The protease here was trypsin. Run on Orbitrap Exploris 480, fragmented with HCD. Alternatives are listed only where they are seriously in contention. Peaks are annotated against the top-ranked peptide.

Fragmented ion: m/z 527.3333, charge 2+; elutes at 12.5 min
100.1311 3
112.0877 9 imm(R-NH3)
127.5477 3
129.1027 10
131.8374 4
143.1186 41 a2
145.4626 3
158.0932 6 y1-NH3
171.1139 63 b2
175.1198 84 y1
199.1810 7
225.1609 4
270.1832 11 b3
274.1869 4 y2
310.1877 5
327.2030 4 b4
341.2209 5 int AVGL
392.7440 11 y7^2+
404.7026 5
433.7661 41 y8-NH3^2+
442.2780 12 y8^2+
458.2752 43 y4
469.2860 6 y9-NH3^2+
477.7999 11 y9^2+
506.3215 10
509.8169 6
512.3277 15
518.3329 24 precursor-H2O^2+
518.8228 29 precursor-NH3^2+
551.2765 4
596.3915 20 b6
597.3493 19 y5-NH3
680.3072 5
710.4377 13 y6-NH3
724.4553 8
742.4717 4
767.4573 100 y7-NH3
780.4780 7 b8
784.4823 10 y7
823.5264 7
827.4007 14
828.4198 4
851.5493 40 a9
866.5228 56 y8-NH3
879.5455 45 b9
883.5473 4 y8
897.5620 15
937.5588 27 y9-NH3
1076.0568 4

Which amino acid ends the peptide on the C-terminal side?
It is arginine (R).

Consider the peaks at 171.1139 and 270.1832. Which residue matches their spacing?
The residue mass of valine (V) is 99.0684, which matches the gap of 99.0693.

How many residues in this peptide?
Length: 10 residues.

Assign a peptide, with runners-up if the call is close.
1. VAVGLRPSVR | high, 99%